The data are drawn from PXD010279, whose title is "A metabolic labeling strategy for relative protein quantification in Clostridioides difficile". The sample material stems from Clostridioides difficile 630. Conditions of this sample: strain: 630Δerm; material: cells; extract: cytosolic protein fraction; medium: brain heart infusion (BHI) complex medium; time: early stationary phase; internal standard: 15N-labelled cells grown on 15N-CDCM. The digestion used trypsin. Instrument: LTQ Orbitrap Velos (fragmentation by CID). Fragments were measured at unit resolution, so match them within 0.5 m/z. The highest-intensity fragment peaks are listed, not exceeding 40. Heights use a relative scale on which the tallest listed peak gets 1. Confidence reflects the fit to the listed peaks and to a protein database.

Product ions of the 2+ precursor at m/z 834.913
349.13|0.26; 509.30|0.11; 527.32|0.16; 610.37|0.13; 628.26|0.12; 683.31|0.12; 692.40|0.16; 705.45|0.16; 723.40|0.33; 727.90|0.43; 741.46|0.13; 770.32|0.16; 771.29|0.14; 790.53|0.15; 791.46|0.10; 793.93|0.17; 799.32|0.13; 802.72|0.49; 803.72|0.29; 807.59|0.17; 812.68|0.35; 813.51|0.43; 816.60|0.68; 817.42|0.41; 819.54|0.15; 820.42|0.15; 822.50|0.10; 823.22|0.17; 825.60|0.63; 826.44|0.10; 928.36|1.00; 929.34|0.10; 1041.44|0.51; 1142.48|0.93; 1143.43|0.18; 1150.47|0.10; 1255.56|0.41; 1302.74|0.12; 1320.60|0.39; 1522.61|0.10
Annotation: 928.36 y8, 1142.48 y10, 825.60 parent-H2O++, 1041.44 y9, 727.90 y13++, 813.51 y7, 1255.56 y11, 1320.60 b12, 723.40 b7-H2O, 349.13 y3, 1143.43 y10 iso1, 692.40 y12++, 527.32 b5, 741.46 b7, 610.37 b6-H2O, 683.31 y12-H2O++, 628.26 b6 or y11++, 509.30 b5-H2O, 929.34 y8 iso1, 1150.47 b10, 1522.61 b14
ID: TLAQLTIDM[Oxidation]M[Oxidation]GISDK
Confidence in the match: confident, 99%
Modifications: oxidation on M9 and oxidation on M10 | Monoisotopic mass: 1667.8110 Da | Explained intensity: 62% | Bonds covered: 10 of 14 | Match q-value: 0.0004 | Protein match: Class III stress response-related ATPase, AAA+ superfamily (clpC, Q18CA9) | Residues whose order the peaks leave open: T1-L2, G11-I12, S13-D14